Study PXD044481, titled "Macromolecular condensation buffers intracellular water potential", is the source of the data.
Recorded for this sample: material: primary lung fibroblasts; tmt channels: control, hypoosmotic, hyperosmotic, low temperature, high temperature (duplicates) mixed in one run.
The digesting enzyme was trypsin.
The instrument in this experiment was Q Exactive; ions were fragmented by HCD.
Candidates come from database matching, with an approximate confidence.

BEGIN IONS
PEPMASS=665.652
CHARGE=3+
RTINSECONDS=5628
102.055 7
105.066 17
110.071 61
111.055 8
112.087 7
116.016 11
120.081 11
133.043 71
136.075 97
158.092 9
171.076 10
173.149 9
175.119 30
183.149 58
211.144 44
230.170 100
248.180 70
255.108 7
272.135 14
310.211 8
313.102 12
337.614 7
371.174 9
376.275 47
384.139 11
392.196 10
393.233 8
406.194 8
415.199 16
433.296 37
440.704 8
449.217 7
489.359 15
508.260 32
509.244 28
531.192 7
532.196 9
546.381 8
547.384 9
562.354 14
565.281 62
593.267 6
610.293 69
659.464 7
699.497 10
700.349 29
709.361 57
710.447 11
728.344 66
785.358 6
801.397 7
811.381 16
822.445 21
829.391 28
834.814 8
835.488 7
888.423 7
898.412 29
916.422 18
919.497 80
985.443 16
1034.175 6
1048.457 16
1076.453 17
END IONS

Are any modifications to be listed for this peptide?
Affirmative: a TMT 6/10/11-plex tag on the N-terminus and carbamidomethylation on C7.

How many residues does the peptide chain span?
Peptide length = 15 residues.

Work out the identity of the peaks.
112.087 Imm-R-NH3; 133.043 Imm-C(cam); 136.075 Imm-Y; 158.092 y1-NH3; 175.119 y1; 183.149 int. PL-CO; 211.144 int. PL; 230.170 whole tag; 272.135 y2-NH3; 310.211 int. PLV; 371.174 int. C(+57.02)PL; 393.233 b1; 508.260 b2; 509.244 y4; 565.281 b3; 593.267 y5-NH3; 610.293 y5; 700.349 a4; 709.361 y6; 728.344 b4; 801.397 a5; 811.381 b5-H2O; 822.445 y7; 829.391 b5; 888.423 a6; 898.412 b6-H2O; 916.422 b6; 919.497 y8; 1048.457 a7; 1076.453 b7

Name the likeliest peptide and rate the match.
(+229.16)-YDGYTSC(+57.02)PLVTGYNR (confidence 99%)

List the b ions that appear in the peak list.
b1, b2, b3, b4, b5, b6 and b7.

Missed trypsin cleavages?
Missed cleavages: none.

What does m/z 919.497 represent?
m/z 919.497 represents y8, namely the last 8 residues (PLVTGYNR), charge 1+.

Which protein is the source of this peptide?
Sulfide:quinone oxidoreductase, mitochondrial (Sqor, Q9R112), residues 373 to 387.